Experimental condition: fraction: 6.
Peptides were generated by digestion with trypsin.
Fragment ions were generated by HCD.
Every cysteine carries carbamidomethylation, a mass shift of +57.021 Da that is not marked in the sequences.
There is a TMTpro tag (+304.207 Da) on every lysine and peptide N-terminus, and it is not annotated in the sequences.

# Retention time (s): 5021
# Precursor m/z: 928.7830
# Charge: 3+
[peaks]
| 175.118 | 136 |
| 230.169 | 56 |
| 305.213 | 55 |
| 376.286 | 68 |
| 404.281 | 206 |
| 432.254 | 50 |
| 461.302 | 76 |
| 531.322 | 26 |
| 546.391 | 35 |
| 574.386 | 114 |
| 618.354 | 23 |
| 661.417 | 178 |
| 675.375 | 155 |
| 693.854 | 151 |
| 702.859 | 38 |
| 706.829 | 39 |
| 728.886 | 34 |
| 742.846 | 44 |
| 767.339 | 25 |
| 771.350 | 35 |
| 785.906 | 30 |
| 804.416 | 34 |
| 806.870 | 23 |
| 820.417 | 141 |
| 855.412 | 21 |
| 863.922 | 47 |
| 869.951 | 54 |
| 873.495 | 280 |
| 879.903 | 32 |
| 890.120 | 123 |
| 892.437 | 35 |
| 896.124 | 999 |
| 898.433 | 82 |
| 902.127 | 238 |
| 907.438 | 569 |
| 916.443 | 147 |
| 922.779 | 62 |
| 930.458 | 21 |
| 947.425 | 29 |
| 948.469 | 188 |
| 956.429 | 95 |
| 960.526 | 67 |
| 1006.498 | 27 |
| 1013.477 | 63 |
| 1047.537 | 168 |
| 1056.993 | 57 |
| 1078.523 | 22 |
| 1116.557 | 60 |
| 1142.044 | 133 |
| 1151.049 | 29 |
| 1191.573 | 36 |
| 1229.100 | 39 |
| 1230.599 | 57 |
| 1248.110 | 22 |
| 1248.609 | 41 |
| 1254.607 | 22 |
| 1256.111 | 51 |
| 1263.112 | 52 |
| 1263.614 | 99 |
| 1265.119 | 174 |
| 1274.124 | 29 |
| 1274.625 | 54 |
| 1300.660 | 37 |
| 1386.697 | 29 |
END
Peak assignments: 175.118 = y1 +R; 432.254 = y4 +GSI; 531.322 = y5 +V; 618.354 = y6 +S; 675.375 = y7 +G; 804.416 = y8 +E; 948.469 = y10 +GS; 1047.537 = y11 +V; 742.846 = y14++ +RNS(ph); 956.429 = y19++; 404.281 = b1 +V; 461.302 = b2 +G; 574.386 = b3 +L; 661.417 = b4 +S; 873.495 = b6 +PD; 960.526 = b7 +S; 1300.660 = b11; 728.886 = b12++ +R; 785.906 = b13++ +N; 930.458 = y10-H2O; 1116.557 = y12-H3PO4; 1230.599 = y13-H3PO4; 1386.697 = y14-H3PO4; 693.854 = y14-H3PO4++; 863.922 = y18-H3PO4++; 907.438 = y19-H3PO4++; 947.425 = y19-H2O++; 1013.477 = y21-H3PO4++; 1056.993 = y22-H3PO4++; 1142.044 = y24-H3PO4++; 820.417 = b14-H3PO4++; 869.951 = b15-H3PO4++; 1006.498 = b18-H3PO4++; 1078.523 = b20-H3PO4++; 376.286 = a1; 546.391 = a3; 896.124 = precursor-H3PO4+++; 922.779 = precursor-H2O+++; 305.213 = whole tag
Putative peptide: VGLSPDSPAGDRNS(ph)VGSEGSVGSIR
Reliability: 99%
Molecular formula: C105[13C]7H188N33[15N]2O45P
Calculated mass: 2783.3412 Da
Precursor mass error: -5.0 ppm
Cleavages seen: 17 of 24
Measured neutral mass: 2783.327 Da